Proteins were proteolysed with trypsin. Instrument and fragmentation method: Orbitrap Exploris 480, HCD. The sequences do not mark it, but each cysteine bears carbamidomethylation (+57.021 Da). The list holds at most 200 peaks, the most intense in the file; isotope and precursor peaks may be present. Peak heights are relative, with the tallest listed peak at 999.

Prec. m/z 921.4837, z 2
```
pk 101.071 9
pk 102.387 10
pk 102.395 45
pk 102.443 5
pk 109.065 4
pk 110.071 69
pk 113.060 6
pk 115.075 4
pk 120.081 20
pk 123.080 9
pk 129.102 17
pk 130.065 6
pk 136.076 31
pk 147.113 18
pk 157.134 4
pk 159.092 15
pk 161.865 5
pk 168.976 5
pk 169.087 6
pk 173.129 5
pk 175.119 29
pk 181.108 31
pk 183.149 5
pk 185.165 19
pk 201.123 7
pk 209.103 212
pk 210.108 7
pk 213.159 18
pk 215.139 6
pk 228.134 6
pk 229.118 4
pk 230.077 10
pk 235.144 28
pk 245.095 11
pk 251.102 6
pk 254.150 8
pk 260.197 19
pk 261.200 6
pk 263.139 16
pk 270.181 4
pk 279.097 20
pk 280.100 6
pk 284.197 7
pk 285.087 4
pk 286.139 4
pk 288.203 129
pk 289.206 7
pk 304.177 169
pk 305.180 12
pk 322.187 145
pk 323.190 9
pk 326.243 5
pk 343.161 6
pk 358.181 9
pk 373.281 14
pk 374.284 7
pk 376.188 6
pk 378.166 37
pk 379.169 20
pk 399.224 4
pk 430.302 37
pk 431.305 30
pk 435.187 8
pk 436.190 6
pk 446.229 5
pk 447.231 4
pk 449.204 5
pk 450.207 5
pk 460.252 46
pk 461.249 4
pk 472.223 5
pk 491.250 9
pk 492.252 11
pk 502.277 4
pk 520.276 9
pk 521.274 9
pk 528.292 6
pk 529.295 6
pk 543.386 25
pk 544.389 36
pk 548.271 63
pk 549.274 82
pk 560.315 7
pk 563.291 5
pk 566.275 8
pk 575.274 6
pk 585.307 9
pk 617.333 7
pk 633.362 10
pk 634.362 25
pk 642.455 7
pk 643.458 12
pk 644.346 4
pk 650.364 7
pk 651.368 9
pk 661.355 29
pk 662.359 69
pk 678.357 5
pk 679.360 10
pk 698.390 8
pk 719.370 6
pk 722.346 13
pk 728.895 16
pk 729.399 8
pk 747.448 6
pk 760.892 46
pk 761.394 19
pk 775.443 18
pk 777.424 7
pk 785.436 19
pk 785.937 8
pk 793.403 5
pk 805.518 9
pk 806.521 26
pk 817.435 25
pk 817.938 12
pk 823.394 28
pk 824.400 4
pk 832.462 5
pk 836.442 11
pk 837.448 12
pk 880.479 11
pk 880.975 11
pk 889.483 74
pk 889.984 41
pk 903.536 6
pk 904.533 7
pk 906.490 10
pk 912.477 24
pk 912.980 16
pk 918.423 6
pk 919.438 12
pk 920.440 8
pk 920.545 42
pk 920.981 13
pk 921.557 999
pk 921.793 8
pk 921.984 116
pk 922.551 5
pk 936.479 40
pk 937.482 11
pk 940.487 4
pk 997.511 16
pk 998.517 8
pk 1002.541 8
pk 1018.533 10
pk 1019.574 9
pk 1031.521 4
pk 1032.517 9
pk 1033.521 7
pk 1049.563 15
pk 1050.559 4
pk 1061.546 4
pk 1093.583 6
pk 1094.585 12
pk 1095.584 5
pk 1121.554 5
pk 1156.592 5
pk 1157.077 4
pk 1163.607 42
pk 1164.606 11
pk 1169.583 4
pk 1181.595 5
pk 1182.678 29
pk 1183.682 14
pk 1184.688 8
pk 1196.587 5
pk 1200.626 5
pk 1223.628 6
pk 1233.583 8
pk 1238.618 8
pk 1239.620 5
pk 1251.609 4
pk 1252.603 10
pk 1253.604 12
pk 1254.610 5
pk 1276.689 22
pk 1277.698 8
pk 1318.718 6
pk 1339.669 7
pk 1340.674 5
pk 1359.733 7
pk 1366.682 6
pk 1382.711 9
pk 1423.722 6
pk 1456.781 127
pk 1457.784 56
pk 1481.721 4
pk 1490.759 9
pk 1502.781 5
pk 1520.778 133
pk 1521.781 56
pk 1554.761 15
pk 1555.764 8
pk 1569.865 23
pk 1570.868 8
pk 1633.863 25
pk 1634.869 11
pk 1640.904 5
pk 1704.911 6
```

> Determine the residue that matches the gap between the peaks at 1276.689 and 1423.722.
The gap equals 147.033 and corresponds to methionine (M) with oxidation, which has a residue mass of 147.035.

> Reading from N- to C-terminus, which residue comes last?
Arginine [R].

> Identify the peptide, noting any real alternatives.
#1 HALPM[Oxidation]INILTFDGDIR - 0.99

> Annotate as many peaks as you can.
209.103 = b(2)+, 304.177 = b(3)-H2O+, 322.187 = b(3)+, 1520.778 = y(13)+, 288.203 = y(2)+, 1456.781 = y(13)-CH4SO+, 889.483 = precursor-CH4SO++, 110.071 = imm H, 1457.784 = y(13)-CH4SO+ M+1, 1521.781 = y(13)+ M+1, 460.252 = y(4)+, 760.892 = y(13)++, 1163.607 = y(10)+, 889.984 = precursor-CH4SO++ M+1, 936.479 = y(8)+, 181.108 = a(2)+, 661.355 = b(6)-H2O+, 175.119 = y(1)+, 823.394 = y(7)+, 1633.863 = y(14)+, 817.435 = y(14)++, 912.477 = precursor-H2O++, 1569.865 = y(14)-CH4SO+, 1276.689 = y(11)+, 120.081 = imm F, 785.436 = y(14)-CH4SO++, 761.394 = y(13)++ M+1, 912.980 = precursor-H2O++ M+1, 728.895 = y(13)-CH4SO++, 1049.563 = y(9)+, 1554.761 = b(14)+, 722.346 = y(6)+, 817.938 = y(14)++ M+1, 305.180 = b(3)-H2O+ M+1, 245.095 = internal-PM[Oxidation], 937.482 = y(8)+ M+1, 1164.606 = y(10)+ M+1, 1634.869 = y(14)+ M+1, 679.360 = b(6)+, 906.490 = b(8)+, 1490.759 = b(14)-CH4SO+, 358.181 = internal-LPM[Oxidation], 585.307 = internal-PM[Oxidation]INI, 1382.711 = b(12)+, 651.368 = a(6)+, 1019.574 = b(9)+, 323.190 = b(3)+ M+1, 1555.764 = b(14)+ M+1, 1570.868 = y(14)-CH4SO+ M+1, 1002.541 = b(9)-NH3+, 1277.698 = y(11)+ M+1, 729.399 = b(7)-CH4SO+, 785.937 = y(14)-CH4SO++ M+1, 566.275 = b(5)+, 698.390 = internal-PM[Oxidation]INIL, 289.206 = y(2)+ M+1, 210.108 = b(2)+ M+1, 1359.733 = y(12)-CH4SO+, 201.123 = internal-DI-CO, 1423.722 = y(12)+, 575.274 = y(5)+, 1318.718 = b(12)-CH4SO+, 228.134 = internal-IN, 215.139 = internal-LT, 1704.911 = y(15)+, 1640.904 = y(15)-CH4SO+, 793.403 = b(7)+, 472.223 = internal-PM[Oxidation]IN, 286.139 = internal-GDI, 229.118 = internal-DI, 502.277 = b(5)-CH4SO+, 824.400 = y(7)+ M+1, 1050.559 = y(9)+ M+1

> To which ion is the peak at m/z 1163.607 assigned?
At m/z 1163.607: y(10)+, corresponding to the last 10 residues (NILTFDGDIR), charge 1+.

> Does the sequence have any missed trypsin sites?
None.

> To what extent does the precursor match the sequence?
Referenced to the computed m/z of 921.4826, the error is +1.2 ppm.

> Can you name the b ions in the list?
b2, b3, b5, b6, b7, b8, b9, b12 and b14.